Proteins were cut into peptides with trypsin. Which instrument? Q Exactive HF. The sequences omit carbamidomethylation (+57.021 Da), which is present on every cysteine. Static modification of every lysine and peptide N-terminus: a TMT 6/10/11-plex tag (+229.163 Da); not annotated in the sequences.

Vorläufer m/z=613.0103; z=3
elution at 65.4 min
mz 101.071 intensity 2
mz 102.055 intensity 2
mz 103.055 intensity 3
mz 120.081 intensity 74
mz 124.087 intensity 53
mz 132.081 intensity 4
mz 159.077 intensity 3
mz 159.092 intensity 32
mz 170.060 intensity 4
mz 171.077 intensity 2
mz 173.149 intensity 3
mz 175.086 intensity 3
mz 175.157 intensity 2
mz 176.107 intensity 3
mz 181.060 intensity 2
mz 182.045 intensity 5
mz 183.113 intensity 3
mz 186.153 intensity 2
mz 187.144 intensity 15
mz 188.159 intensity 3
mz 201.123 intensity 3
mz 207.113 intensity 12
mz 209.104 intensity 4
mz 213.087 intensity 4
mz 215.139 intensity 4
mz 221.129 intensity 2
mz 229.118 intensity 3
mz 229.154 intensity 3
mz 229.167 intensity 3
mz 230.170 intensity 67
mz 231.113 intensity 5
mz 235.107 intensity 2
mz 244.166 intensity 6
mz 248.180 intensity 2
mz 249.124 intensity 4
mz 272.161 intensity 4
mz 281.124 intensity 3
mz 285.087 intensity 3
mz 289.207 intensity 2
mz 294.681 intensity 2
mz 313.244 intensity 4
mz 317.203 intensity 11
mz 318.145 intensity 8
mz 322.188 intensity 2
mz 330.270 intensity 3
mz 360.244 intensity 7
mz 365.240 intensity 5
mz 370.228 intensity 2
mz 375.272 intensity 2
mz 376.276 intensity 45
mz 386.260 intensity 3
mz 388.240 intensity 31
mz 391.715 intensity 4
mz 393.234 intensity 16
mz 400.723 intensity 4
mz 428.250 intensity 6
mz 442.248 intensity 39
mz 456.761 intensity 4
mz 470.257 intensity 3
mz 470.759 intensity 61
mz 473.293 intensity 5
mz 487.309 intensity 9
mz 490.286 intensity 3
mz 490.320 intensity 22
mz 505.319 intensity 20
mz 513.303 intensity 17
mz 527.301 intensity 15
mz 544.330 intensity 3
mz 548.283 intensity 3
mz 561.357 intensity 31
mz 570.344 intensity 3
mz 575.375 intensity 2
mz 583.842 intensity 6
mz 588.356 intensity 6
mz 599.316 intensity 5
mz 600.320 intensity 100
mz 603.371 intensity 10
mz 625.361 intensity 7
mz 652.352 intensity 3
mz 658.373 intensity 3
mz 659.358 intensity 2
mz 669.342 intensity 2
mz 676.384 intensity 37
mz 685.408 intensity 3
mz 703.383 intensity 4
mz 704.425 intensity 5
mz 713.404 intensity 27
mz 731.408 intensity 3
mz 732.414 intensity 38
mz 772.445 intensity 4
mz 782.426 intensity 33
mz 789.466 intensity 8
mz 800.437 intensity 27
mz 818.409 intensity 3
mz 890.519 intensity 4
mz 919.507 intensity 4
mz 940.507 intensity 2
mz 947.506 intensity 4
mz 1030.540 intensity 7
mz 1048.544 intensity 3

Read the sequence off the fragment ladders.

The precursor appears at m/z 613.0103 with charge 3+; its neutral mass is 1836.009 Da.

y ions: C-terminus first, starting mass water plus a proton (19.018):
y1 376.276: +357.258 = K(+229.16)
y2 490.320: +114.044 = N
y3 561.357: +71.037 = A
y4 676.384: +115.027 = D
y5 789.466: +113.082 = L/I
y6 890.519: +101.053 = T
Between the last y ion and the whole peptide (MH+): 946.50 = unidentified residues

b series, read from the N-terminus, starting from a proton (1.007):
b1 317.203: +316.196 = S with the terminal +229.16
b2 388.240: +71.037 = A
b4 600.320: +212.080 = a gap that could be D + P
b5 713.404: +113.084 = L/I
b6 800.437: +87.033 = S
b7 947.506: +147.069 = F
b8 1048.544: +101.038 = T

Partial sequence: SA{212.080}LSFTLDANK. I and L are not distinguished.

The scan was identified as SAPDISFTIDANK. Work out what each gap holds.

212.080 = PD (calculated 212.080)
Its calculated mass is 1836.003 Da, and the precursor gives 1836.009.

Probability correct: 99%
Identified fragments: 120.081 imm. F; 183.113 internal-IS-H2O; 187.144 internal-TI-CO; 201.123 internal-IS; 207.113 internal-SF-CO; 213.087 internal-PD; 215.139 internal-TI; 221.129 internal-FT-CO; 229.118 internal-DI; 230.170 tag ion; 231.113 internal-FT-H2O; 235.107 internal-SF; 249.124 internal-FT; 289.207 a1; 317.203 b1; 360.244 a2; 370.228 b2-H2O; 376.276 y1; 388.240 b2; 473.293 y2-NH3; 490.320 y2; 544.330 y3-NH3; 561.357 y3; 600.320 b4; 658.373 y4-H2O; 659.358 y4-NH3; 676.384 y4; 685.408 a5; 713.404 b5; 772.445 y5-NH3; 782.426 b6-H2O; 789.466 y5; 800.437 b6; 890.519 y6; 919.507 a7; 947.506 b7; 1030.540 b8-H2O; 1048.544 b8